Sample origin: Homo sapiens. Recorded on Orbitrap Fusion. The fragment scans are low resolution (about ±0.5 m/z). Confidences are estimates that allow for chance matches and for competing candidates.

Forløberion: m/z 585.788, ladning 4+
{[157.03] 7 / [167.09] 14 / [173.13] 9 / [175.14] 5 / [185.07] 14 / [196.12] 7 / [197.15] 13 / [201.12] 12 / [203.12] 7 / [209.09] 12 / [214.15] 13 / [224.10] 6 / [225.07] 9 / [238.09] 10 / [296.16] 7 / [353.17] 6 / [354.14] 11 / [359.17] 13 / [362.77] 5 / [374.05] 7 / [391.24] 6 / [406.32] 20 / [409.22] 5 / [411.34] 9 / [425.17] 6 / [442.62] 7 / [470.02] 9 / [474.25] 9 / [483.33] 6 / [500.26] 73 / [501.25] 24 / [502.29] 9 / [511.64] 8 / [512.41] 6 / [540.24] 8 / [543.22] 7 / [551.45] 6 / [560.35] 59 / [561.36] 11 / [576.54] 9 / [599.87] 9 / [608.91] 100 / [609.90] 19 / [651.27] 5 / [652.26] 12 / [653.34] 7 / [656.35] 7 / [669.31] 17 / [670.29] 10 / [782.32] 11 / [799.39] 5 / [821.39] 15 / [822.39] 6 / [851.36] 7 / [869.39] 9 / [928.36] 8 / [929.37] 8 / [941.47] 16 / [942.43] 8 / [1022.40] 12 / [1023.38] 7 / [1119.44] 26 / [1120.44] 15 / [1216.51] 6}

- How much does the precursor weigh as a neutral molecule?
  The neutral mass is 2339.123 Da, from (m/z − 1.00728) × 4.

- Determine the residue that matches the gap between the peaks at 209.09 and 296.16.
  They sit 87.07 apart, and that matches serine (S) (residue mass 87.03).

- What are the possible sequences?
  AHSLMELSPSAPPGGSPHLDSSR[Label:13C(6)15N(4)]
Estimated probability: 99%
Competing matches: n/a

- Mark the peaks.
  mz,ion
167.09,y1-H2O
185.07,y1
209.09,b2
296.16,b3
359.17,y3
362.77,y6++
391.24,b4-H2O
406.32,y12+++
409.22,b4
411.34,y7++
474.25,y4
483.33,y9++
511.64,y10++
540.24,b5
560.35,y11++
599.87,y12-H2O++
608.91,y12++
669.31,b6
670.29,b6 isotope
782.32,b7
821.39,y7
822.39,y7 isotope
851.36,b8-H2O
869.39,b8
1022.40,y10
1023.38,y10 isotope
1119.44,y11
1120.44,y11 isotope
1216.51,y12